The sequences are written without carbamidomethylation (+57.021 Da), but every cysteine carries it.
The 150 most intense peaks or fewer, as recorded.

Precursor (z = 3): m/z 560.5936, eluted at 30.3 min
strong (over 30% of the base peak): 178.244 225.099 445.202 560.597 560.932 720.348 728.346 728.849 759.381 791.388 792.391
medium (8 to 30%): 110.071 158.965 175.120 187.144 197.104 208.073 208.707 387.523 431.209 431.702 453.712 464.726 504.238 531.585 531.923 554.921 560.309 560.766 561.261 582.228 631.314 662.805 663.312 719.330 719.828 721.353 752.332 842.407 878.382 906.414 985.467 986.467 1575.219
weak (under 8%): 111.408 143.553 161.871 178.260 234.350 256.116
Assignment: SHNQDLGHAGSCLQR
Est. probability: 99%
Runners-up: none found
Calculated monoisotopic mass: 1678.7594 Da
Error: -0.3 ppm
Explained intensity: 70%
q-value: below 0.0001
Protein's organism: Caenorhabditis elegans
Measured neutral mass: 1678.759 Da
Residues the ladder does not order: N3-D5, G10-Q14
Fragment assignments: immonium H 110.071, y1 175.120, a2 197.104, b2 225.099, b8++ 445.202, y8++ 464.726, y14+++ 531.585, y14+++ M+1 531.923, p-NH3+++ 554.921, p+++ 560.597, p+++ M+1 560.932, b5 582.228, y12-NH3++ 662.805, y12-NH3++ M+1 663.312, y13-H2O++ 719.330, y13-NH3++ 719.828, y6 720.348, y6 M+1 721.353, y13++ 728.346, y13++ M+1 728.849, b7 752.332, y7 791.388, y7 M+1 792.391, y9 985.467, y9 M+1 986.467

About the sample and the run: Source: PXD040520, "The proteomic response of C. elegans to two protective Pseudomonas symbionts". The sample is from Caenorhabditis elegans. Sample conditions: material: whole body; genotype: wild type; treatment: Escherichia coli OP50 (control); time: 12 h post L4 (young adult); medium: peptone-free medium plates. The proteins had been digested by trypsin. These are HCD spectra acquired on Orbitrap Fusion Lumos.